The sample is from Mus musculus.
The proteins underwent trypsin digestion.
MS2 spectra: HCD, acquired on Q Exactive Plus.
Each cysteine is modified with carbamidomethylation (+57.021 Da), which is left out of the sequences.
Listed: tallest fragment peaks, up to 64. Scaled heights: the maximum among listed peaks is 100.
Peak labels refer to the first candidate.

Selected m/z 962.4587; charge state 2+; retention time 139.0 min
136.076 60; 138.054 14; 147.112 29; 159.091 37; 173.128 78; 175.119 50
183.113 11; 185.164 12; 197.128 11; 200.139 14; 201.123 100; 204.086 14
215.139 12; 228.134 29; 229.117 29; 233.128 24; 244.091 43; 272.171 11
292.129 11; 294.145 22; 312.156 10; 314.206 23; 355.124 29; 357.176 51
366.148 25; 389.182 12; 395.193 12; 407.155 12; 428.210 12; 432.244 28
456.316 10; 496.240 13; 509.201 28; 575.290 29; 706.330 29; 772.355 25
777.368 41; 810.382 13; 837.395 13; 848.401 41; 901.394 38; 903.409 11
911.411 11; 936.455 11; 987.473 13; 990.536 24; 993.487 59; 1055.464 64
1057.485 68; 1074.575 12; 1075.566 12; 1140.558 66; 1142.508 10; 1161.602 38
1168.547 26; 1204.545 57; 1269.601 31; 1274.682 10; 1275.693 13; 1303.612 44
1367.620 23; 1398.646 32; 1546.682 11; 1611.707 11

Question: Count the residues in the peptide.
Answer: Residue count: 16.

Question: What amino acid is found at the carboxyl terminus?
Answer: Lysine [K].

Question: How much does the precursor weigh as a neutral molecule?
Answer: Result 1922.903 Da; calc: (m/z − 1.00728) × 2.

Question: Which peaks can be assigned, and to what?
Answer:
* 136.08 = imm Y
* 147.11 = y1
* 173.13 = a2
* 183.11 = b2-H2O
* 201.12 = b2
* 294.15 = y2
* 314.21 = b3
* 395.19 = y3
* 407.16 = internal-DQY
* 432.24 = y4-CH4SO
* 496.24 = y4
* 772.36 = y6
* 837.40 = y7-CH4SO
* 901.39 = y7
* 993.49 = y9-CH4SO
* 1057.49 = y9
* 1140.56 = y10-CH4SO
* 1204.55 = y10
* 1303.61 = y11-CH4SO
* 1367.62 = y11

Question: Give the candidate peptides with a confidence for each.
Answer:
* SLIDQYFGVEFETTM[+15.9949]K	very high, 99%
Likely co-fragmented peptide: NLEAVETLGSTSTICSDK (2+), giving b2 228.13, b3 357.18, b4 428.21, y4 509.20, y8 911.41, y10 1055.46, y11 1168.55, y12 1269.60, y13 1398.65